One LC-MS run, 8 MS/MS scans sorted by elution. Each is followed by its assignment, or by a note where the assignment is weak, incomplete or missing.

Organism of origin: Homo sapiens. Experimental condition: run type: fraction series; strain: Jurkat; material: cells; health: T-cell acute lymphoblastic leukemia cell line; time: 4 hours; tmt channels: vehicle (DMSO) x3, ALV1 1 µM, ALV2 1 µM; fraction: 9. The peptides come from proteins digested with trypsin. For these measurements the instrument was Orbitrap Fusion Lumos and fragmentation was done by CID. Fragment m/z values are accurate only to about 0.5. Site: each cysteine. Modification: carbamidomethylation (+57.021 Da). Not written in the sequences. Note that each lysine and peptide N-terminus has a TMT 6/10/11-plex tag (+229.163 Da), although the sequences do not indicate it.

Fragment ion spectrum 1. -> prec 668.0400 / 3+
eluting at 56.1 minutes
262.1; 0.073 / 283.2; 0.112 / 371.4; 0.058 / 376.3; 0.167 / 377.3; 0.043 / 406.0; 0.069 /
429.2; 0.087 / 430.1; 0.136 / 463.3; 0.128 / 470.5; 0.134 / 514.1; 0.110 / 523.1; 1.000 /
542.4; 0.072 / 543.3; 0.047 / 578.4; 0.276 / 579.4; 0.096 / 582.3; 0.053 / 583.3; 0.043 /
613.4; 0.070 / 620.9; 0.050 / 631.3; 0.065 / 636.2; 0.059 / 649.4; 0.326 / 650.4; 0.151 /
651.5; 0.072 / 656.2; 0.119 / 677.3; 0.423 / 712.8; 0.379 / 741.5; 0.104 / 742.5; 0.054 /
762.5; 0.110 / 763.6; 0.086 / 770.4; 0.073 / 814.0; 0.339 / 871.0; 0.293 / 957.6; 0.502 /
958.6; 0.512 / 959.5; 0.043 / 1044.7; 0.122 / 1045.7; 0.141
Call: QALAQSEPGQLADSK isolated at M+1
Reliability: more likely than not, 70%
Could also be: QALAQSEPGQ[Deamidated]LADSK (less likely, 20%); QALAQ[Deamidated]SEPGQLADSK (less likely, 5%)
The 1 Da shift has two readings: isotope or deamidation.
Species: Homo sapiens
Neutral mass: 2001.098 Da (M+1 peak)
Identified fragments (top candidate): y1 = 376.3 | y2 = 463.3 | y3 = 578.4 | y4 = 649.4 | y5 = 762.5 | y8 = 1044.7 | y8++ = 523.1 | b2 = 429.2 | b3 = 542.4 | b4 = 613.4 | b5 = 741.5 | b7 = 957.6 | b11++ = 677.3 | b12++ = 712.8 | b7-H2O++ = 470.5 | y1 iso1 = 377.3 | y3 iso1 = 579.4 | y4 iso1 = 650.4 | b5 iso1 = 742.5

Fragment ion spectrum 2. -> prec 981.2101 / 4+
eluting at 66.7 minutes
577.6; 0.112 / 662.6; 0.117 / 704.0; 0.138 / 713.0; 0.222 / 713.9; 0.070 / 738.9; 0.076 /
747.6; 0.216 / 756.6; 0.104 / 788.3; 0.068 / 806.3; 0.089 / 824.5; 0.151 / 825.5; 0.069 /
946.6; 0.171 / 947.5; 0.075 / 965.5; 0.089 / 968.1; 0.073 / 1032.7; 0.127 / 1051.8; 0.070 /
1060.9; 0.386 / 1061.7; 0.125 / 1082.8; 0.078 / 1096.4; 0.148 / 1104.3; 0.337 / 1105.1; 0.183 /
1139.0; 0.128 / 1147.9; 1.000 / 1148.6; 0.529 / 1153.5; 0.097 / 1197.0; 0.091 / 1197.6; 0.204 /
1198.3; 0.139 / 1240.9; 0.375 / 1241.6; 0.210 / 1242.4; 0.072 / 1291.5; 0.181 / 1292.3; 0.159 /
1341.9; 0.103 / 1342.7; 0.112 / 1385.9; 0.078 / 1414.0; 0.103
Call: ACTN[Deamidated]GSGSMGSTTSVSSGTATAATHAAADLGSPSLQHSR
Reliability: less likely, 30%
Could also be: ACTNGSGSMGSTTSVSSGTATAATHAAADLGSPSLQ[Deamidated]HSR (less likely, 5%); something unlisted (more likely than not, 65%)
The fragments leave the site open.
Neutral mass: 3920.811 Da
Identified fragments (top candidate): y7 = 824.5 | y22++ = 1060.9 | y23++ = 1104.3 | y24++ = 1147.9 | y26++ = 1240.9 | y27++ = 1291.5 | y30++ = 1414.0 | y35+++ = 1082.8 | b8 = 965.5 | b9 = 1096.4 | b10 = 1153.5 | b10++ = 577.6 | y22-H2O++ = 1051.8 | y11 or y25++ = 1197.0 | y28++ or b12 = 1341.9 | y7 iso1 = 825.5

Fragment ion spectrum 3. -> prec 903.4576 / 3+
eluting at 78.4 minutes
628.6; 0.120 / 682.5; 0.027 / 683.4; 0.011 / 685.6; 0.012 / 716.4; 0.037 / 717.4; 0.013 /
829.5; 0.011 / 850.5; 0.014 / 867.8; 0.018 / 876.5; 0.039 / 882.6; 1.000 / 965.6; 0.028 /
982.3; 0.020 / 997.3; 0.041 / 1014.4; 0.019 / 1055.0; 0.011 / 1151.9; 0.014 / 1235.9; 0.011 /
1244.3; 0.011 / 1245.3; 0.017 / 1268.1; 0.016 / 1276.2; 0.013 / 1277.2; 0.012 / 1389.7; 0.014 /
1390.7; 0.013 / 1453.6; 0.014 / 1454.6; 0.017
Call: LEEDISSSM[Oxidation]TN[Deamidated]STAASRPPVTLR
Reliability: about even, 40%
Could also be: something unlisted (about even, 60%)
Neutral mass: 2707.351 Da
Identified fragments: y6 = 682.5 | y12++ = 628.6 | y19++ = 997.3 | b4 = 716.4 | y6 iso1 = 683.4 | b4 iso1 = 717.4

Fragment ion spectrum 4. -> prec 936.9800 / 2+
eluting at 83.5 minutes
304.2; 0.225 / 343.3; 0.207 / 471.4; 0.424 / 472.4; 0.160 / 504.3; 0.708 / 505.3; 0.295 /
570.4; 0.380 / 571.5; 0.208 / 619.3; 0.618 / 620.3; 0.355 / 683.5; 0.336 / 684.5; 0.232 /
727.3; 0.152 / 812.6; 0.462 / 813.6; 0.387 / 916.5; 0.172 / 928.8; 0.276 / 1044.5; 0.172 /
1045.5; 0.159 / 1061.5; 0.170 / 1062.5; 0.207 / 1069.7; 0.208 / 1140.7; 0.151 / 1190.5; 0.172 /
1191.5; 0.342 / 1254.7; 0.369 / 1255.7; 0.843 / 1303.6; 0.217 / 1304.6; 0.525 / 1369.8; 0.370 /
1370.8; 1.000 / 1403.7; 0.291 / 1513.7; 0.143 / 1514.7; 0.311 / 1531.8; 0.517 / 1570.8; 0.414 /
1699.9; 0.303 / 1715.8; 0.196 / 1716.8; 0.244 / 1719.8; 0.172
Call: IQVLQ[Deamidated]QQADDAEER
Reliability: highly likely, 95%
Precursor mass error: +1.4 ppm
Intensity explained: 45%
Neutral mass: 1871.945 Da
Identified fragments: y2 = 304.2 | y4 = 504.3 | y5 = 619.3 | y9 = 1061.5 | y10 = 1190.5 | y11 = 1303.6 | b1 = 343.3 | b2 = 471.4 | b3 = 570.4 | b4 = 683.5 | b5 = 812.6 | b9 = 1254.7 | b10 = 1369.8 | y8-NH3 = 916.5 | y9-NH3 = 1044.5 | y13-NH3 = 1513.7 | precursor-NH3++ = 928.8 | b2 iso1 = 472.4 | y4 iso1 = 505.3

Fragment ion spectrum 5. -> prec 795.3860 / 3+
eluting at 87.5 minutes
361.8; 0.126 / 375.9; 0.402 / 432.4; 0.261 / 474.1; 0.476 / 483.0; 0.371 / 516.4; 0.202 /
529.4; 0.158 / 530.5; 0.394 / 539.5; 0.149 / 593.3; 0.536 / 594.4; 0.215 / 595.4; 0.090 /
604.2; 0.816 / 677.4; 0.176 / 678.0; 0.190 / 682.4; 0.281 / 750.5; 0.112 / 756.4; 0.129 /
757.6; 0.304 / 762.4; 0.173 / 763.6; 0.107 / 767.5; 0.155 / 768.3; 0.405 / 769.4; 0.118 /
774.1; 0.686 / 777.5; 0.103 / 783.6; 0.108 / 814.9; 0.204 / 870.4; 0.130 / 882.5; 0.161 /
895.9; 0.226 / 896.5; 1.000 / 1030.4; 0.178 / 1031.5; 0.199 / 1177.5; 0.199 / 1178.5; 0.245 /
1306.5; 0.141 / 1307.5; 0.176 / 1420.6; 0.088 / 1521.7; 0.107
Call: AAGSPHLTLEFCNYPSSM[Oxidation]R isolated at M+1
Reliability: almost certain, 99%
Intensity explained: 50%
Species: Homo sapiens
Neutral mass: 2383.136 Da (M+1 peak)
Identified fragments: y5 = 593.3 | y6 = 756.4 | y7 = 870.4 | y8 = 1030.4 | y9 = 1177.5 | y10 = 1306.5 | b4 = 516.4 | b6 = 750.5 | b6++ = 375.9 | b7++ = 432.4 | b8++ = 483.0 | b9++ = 539.5 | b10++ = 604.2 | b11++ = 677.4 | b12++ = 757.6 | b14++ = 895.9 | b17++ = 1031.5 | b9-H2O++ = 530.5 | y5 iso1 = 594.4

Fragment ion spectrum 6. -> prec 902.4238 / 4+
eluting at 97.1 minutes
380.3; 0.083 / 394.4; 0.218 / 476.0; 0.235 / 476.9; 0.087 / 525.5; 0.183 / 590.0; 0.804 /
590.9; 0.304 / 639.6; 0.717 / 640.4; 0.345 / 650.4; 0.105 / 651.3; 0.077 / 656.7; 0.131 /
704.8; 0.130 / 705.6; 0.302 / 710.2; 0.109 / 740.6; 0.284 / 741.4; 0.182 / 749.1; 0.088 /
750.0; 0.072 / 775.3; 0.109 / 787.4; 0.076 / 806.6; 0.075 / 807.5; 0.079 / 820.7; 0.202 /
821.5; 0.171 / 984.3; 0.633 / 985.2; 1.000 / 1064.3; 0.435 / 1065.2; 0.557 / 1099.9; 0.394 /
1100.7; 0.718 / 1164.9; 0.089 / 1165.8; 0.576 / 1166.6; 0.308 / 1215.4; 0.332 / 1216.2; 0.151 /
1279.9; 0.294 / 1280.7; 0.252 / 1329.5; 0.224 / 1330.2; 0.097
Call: CPYHYVEVMACPSGCLNGGGQLQAPDRPSR isolated at M+1
Reliability: about even, 55%
Could also be: CPYHYVEVMACPSGCLN[Deamidated]GGGQLQAPDRPSR (less likely, 20%); something unlisted (less likely, 25%)
The 1 Da shift has two readings: isotope or deamidation.
Neutral mass: 3605.666 Da (M+1 peak)
Identified fragments (top candidate): y19++ = 984.3 | y19+++ = 656.7 | y20++ = 1064.3 | y21++ = 1099.9 | y22++ = 1164.9 | b3 = 650.4 | b4 = 787.4 | b4++ = 394.4 | b5++ = 476.0 | b6++ = 525.5 | b7++ = 590.0 | b8++ = 639.6 | b9++ = 704.8 | b10++ = 740.6 | b11++ = 820.7

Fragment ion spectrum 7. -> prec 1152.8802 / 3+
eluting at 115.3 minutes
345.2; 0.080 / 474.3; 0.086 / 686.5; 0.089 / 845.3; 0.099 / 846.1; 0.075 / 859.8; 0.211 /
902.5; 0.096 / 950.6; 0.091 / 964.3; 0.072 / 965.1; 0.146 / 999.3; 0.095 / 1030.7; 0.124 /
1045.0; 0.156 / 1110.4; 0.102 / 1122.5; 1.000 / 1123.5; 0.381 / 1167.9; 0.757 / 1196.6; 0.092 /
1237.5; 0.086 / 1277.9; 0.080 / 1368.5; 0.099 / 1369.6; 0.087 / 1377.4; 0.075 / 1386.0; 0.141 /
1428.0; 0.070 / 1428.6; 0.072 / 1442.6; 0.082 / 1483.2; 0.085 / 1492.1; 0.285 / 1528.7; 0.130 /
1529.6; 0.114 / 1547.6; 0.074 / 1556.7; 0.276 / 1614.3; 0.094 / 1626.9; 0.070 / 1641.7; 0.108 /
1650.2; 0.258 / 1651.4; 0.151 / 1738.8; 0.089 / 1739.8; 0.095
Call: DEGATGLRPSGTVSCPICMDGYSEIVQNGR isolated at M+1
Reliability: highly likely, 90%
Intensity explained: 69%
Species: Homo sapiens
Neutral mass: 3455.619 Da (M+1 peak)
Identified fragments: y6 = 686.5 | y8 = 902.5 | y10 = 1122.5 | y11 = 1237.5 | y12 = 1368.5 | y13 = 1528.7 | y14 = 1641.7 | y15 = 1738.8 | y25++ = 1377.4 | y26++ = 1428.0 | b1 = 345.2 | b15++ = 859.8 | b17++ = 964.3 | b19++ = 1110.4 | b20++ = 1167.9 | b22++ = 1277.9 | b24++ = 1386.0 | b25++ = 1442.6 | y4 or b2 = 474.3 | y28++ or b26++ = 1492.1 | y10 iso1 = 1123.5 | y12 iso1 = 1369.6 | y13 iso1 = 1529.6 | y15 iso1 = 1739.8

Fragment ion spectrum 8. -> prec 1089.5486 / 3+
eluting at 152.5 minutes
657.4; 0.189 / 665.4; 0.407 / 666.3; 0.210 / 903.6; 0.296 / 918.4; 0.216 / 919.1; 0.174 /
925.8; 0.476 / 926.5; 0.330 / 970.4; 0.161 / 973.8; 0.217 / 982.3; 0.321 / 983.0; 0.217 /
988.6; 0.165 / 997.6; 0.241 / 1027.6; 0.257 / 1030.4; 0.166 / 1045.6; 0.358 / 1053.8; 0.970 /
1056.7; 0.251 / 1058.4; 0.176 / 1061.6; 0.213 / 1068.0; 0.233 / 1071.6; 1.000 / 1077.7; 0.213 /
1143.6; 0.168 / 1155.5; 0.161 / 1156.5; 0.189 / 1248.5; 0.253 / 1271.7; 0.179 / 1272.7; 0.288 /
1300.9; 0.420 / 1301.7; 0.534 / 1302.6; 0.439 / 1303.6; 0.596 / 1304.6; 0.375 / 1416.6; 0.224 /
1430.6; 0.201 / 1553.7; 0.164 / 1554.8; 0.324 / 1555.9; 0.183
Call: NIGTGVMQIETGPANHIFSCGADGTMK isolated at M+2
Reliability: more likely than not, 80%
Could also be: NIGTGVMQIETGPAN[Deamidated]HIFSCGADGTMK isolated at M+1 (less likely, 10%)
The 1 Da shift has two readings: isotope or deamidation.
Species: Homo sapiens
Neutral mass: 3265.624 Da (M+2 peak)
Identified fragments (top candidate): y4 = 665.4 | y9 = 1155.5 | y15++ = 918.4 | y18++ = 1061.6 | b8 = 1030.4 | b9 = 1143.6 | b10 = 1272.7 | b12 = 1430.6 | b16++ = 925.8 | b17++ = 982.3 | b23++ = 1300.9 | y4 iso1 = 666.3